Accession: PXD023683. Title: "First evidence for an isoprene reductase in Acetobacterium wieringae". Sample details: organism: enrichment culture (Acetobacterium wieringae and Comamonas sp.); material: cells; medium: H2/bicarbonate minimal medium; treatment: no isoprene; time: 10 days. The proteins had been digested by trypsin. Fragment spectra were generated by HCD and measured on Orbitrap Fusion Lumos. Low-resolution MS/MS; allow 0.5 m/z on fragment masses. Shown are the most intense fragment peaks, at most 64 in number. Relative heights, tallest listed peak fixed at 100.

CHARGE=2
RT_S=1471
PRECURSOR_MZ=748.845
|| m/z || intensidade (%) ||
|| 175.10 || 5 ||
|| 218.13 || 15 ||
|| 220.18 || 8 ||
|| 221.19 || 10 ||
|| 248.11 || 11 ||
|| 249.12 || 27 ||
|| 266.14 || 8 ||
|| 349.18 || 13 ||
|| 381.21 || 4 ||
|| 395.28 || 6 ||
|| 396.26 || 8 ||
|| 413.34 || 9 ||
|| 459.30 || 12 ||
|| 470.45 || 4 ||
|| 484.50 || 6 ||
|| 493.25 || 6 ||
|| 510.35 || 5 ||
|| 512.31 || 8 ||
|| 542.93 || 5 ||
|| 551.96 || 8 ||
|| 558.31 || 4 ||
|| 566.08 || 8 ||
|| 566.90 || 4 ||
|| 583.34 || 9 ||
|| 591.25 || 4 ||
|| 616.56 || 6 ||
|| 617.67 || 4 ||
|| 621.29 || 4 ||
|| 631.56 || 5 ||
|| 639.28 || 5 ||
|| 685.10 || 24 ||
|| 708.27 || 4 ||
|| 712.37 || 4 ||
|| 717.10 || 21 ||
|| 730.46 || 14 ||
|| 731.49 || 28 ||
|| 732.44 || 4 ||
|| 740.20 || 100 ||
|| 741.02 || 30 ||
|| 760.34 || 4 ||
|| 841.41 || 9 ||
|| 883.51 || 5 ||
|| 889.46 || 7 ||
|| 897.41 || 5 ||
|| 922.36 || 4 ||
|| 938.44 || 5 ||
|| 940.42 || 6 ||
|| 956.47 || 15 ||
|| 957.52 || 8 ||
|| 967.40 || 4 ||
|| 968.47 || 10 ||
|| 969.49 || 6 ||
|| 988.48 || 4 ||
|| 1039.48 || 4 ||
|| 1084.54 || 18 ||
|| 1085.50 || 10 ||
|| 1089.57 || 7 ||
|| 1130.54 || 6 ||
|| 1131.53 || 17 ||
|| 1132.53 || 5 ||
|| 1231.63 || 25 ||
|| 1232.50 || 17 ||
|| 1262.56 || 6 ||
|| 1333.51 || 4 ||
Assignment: QHFKDEEAYMAK (99%)
Share of listed intensity explained: 62%; Bond coverage: 10 of 11; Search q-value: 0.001; Stretches of unproven order: A11-K12
Ion assignments: 218.13 [y2]; 349.18 [y3]; 512.31 [y4]; 583.34 [y5]; 712.37 [y6]; 841.41 [y7]; 956.47 [y8]; 1084.54 [y9]; 542.93 [y9++]; 1231.63 [y10]; 616.56 [y10++]; 685.10 [y11++]; 266.14 [b2]; 413.34 [b3]; 938.44 [y8-H2O]; 248.11 [b2-H2O]; 249.12 [b2-NH3]; 395.28 [b3-H2O]; 396.26 [b3-NH3]; 639.28 [b5-NH3]; 897.41 [b7-NH3]; 967.40 [b8-H2O]; 968.47 [b8-NH3]; 1130.54 [b9-H2O]; 1131.53 [b9-NH3]; 1262.56 [b10-NH3]; 1333.51 [b11-NH3]; 740.20 [precursor-H2O++]; 969.49 [b8-NH3 isotope]; 1085.50 [y9 isotope]; 1132.53 [b9-NH3 isotope]; 1232.50 [y10 isotope]